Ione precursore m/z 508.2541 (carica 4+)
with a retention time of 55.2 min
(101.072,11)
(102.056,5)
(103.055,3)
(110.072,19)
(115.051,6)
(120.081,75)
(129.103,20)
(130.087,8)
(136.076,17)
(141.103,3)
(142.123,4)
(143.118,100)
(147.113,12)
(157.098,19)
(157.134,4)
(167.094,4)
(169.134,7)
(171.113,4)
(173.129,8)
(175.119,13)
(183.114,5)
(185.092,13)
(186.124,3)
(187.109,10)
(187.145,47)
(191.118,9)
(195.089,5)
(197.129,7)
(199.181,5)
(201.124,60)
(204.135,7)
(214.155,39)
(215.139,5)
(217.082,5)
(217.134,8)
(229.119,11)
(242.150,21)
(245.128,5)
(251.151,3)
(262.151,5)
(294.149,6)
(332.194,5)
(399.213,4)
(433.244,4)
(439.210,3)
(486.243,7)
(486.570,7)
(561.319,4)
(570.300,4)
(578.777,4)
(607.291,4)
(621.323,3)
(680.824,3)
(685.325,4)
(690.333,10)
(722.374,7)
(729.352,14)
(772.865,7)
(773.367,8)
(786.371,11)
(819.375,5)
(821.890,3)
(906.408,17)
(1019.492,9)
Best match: (cam)-LAFPSPFGHLSEGFSHSR, probability 85%
Mods: carbamidomethylation on the N-terminus | Formula: C93H132N26O26 | Calculated mass: 2028.9806 Da | Mass error: +3.3 ppm | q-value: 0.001
Peak annotations:
(101.072,11) "unassigned"
(102.056,5) "imm E"
(103.055,3) "unassigned"
(110.072,19) "imm H"
(115.051,6) "unassigned"
(120.081,75) "imm F"
(129.103,20) "unassigned"
(130.087,8) "unassigned"
(136.076,17) "unassigned"
(141.103,3) "unassigned"
(142.123,4) "unassigned"
(143.118,100) "a1"
(147.113,12) "unassigned"
(157.098,19) "internal PS-CO"
(157.134,4) "unassigned"
(167.094,4) "internal GH-CO"
(169.134,7) "unassigned"
(171.113,4) "b1"
(173.129,8) "internal LS-CO"
(175.119,13) "y1"
(183.114,5) "internal LS-H2O"
(185.092,13) "internal PS"
(186.124,3) "unassigned"
(187.109,10) "unassigned"
(187.145,47) "unassigned"
(191.118,9) "unassigned"
(195.089,5) "internal GH"
(197.129,7) "unassigned"
(199.181,5) "unassigned"
(201.124,60) "internal LS"
(204.135,7) "unassigned"
(214.155,39) "a2"
(215.139,5) "unassigned"
(217.082,5) "internal SE"
(217.134,8) "internal FP-CO"
(229.119,11) "unassigned"
(242.150,21) "b2"
(245.128,5) "internal FP"
(251.151,3) "internal HL"
(262.151,5) "y2"
(294.149,6) "unassigned"
(332.194,5) "unassigned"
(399.213,4) "y3"
(433.244,4) "unassigned"
(439.210,3) "internal PFGH"
(486.243,7) "y4"
(486.570,7) "y13³⁺"
(561.319,4) "unassigned"
(570.300,4) "unassigned"
(578.777,4) "y10²⁺"
(607.291,4) "y11²⁺"
(621.323,3) "unassigned"
(680.824,3) "y12²⁺"
(685.325,4) "unassigned"
(690.333,10) "y6"
(722.374,7) "unassigned"
(729.352,14) "y13²⁺"
(772.865,7) "unassigned"
(773.367,8) "unassigned"
(786.371,11) "unassigned"
(819.375,5) "y7"
(821.890,3) "unassigned"
(906.408,17) "y8"
(1019.492,9) "y9"

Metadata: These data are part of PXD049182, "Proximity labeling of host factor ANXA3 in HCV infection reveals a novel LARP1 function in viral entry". Experimental condition: organism: Homo sapiens; hepatitis C virus; strain: Huh7.5; material: cell lysate streptavidin pull-down; extract: biotinylated proteins, streptavidin enrichment, in-gel trypsin digest. The protein sample was treated with trypsin for digestion. Instrument: Q Exactive; fragmentation: HCD.